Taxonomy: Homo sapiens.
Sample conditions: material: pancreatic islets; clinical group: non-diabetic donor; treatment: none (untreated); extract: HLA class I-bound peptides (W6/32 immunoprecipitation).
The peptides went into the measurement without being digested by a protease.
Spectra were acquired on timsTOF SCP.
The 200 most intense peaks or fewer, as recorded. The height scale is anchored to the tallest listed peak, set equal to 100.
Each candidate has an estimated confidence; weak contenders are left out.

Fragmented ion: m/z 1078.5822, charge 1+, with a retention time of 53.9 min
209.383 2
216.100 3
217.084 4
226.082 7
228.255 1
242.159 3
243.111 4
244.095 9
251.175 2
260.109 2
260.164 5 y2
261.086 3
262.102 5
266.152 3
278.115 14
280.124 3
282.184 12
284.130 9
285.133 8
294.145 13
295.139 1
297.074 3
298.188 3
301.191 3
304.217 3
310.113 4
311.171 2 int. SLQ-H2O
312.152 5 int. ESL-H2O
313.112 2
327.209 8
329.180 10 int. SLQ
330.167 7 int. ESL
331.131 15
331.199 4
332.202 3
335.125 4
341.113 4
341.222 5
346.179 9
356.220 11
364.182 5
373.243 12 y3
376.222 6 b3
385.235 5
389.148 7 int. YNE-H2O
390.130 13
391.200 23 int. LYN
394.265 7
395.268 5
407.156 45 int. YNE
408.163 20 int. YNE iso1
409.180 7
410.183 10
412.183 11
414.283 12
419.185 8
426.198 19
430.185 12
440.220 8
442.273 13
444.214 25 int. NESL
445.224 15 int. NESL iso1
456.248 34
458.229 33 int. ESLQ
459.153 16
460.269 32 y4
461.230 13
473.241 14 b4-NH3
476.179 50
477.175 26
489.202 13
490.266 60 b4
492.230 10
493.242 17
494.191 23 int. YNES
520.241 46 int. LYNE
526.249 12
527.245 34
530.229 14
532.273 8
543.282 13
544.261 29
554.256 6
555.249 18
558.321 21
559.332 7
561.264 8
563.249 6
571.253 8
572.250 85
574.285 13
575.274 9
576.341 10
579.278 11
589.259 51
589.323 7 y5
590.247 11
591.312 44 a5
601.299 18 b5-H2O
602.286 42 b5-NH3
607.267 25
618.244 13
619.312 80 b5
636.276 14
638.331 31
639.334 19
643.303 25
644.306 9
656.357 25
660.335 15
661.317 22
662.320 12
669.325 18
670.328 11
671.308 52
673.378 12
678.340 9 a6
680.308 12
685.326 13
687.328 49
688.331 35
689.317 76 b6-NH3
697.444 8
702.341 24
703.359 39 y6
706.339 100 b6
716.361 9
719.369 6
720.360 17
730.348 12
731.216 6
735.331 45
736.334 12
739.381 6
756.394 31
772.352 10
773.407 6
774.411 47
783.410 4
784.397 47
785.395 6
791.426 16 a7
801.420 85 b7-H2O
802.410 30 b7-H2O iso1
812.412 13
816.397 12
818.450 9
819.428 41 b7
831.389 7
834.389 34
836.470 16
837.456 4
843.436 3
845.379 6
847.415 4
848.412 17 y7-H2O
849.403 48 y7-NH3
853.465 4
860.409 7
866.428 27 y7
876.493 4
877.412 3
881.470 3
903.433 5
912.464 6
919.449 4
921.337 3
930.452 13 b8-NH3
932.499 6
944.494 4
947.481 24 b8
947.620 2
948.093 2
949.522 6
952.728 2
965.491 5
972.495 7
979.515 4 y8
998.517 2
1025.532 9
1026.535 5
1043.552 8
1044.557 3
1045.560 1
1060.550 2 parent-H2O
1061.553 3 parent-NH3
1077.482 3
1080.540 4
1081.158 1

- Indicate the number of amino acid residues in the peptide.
  A total of 9 residues.

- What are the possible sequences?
  VLYNESLQL
Confidence: near certain, 99%
Competing matches: none

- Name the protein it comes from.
  E3 ubiquitin-protein ligase BRE1A (RNF20, Q5VTR2), residues 390 to 398.

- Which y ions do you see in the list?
  y2, y3, y4, y5, y6, y7 and y8.